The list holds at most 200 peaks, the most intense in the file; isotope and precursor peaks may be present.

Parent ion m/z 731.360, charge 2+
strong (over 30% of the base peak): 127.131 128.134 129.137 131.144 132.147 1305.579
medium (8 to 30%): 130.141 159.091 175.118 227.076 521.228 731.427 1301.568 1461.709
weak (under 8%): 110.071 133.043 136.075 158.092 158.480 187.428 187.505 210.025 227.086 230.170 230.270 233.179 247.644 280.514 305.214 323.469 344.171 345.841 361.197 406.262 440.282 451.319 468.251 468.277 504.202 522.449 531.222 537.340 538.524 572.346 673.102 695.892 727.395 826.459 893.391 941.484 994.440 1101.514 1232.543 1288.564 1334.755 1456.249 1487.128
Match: [+304.2071]-YTGTVDC[+57.0215]WR - high
PTMs: a TMTpro tag on the N-terminus and carbamidomethylation on C7
Molecular formula: C58[13C]7H97N15[15N]2O19S
Matched intensity: 76%
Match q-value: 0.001
Peptide ends: one end was not made by the enzyme
Assignments: tag reporter at 127.13, tag reporter at 128.13, tag reporter at 129.14, tag reporter at 130.14, tag reporter at 131.14, tag reporter at 132.15, immonium C(cam) at 133.04, immonium Y at 136.08, y1-NH3 at 158.09, immonium W at 159.09, y1 at 175.12, cleaved tag at 305.21, y2-NH3 at 344.17, y2 at 361.20, a1 at 440.28, b1 at 468.28, y3-NH3 at 504.20, y3 at 521.23, b4 at 727.40, b5 at 826.46, y7 at 893.39, b6 at 941.48, y8 at 994.44, b7 at 1101.51, precursor at 1461.71

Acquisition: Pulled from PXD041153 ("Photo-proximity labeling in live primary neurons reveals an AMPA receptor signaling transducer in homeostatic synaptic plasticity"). The biological source of the sample is Rattus norvegicus. Sample details: material: primary neurons. Proteins were proteolysed with trypsin. Recorded on Orbitrap Exploris 480. Fragments with a clear isotope pattern were recalculated as singly charged ions.